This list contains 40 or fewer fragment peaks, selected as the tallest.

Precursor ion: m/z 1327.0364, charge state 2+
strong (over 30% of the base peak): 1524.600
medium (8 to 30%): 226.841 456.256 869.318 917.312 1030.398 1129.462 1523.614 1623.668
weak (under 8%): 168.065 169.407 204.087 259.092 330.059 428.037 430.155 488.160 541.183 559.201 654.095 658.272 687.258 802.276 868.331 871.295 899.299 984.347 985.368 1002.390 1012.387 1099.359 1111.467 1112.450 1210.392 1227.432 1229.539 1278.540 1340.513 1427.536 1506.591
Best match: no reliable match

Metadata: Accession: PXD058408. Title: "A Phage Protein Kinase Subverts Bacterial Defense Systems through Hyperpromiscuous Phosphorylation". Sample from Escherichia coli. Cells were lysed in guanidinium buffer, proteins precipitated on filter plates and digested with trypsin, and phosphopeptides enriched with Fe-NTA beads. Protease for the digest: trypsin. Fragmentation by HCD.